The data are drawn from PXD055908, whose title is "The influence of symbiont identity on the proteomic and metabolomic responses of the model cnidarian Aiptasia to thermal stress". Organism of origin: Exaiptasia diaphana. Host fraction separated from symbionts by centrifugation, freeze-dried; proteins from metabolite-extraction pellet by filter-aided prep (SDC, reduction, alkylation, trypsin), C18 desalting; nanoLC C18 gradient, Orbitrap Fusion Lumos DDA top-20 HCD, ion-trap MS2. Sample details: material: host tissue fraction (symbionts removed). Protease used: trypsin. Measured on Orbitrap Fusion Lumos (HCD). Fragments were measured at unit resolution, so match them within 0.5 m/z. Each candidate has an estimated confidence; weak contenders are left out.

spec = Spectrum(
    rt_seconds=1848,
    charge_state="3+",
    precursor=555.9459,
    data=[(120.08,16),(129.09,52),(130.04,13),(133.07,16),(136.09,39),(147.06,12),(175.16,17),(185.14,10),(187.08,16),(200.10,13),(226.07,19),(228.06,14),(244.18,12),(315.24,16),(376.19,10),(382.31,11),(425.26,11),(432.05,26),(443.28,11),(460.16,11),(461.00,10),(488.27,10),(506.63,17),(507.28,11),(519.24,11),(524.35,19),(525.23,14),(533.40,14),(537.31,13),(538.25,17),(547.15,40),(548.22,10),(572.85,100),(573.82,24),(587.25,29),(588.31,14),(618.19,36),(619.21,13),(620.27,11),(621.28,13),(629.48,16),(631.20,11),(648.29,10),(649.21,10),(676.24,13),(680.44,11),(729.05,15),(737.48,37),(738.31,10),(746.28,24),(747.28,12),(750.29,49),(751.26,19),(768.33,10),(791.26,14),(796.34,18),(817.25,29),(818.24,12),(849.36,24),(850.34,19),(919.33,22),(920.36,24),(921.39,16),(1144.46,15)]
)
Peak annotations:
mz,ion
129.09,a1
750.29,b6
547.15,y4
136.09,immonium Y
737.48,b13-H2O^2
618.19,y5
817.25,y7
587.25,b5
432.05,y3
849.36,b7
920.36,b8
746.28,y6
751.26,b6 isotope
175.16,y1
921.39,b8 isotope
588.31,b5 isotope
619.21,y5 isotope
818.24,y7 isotope
747.28,y6 isotope
425.26,b7^2
488.27,b4
548.22,y4 isotope
Suggested sequence: RTETVYVAQADAE(cam)R
Chance of being right: 0.65
Alternatives: RTETVYVAQAD(cam)AER (0.05)
Measured neutral mass: 1664.816 Da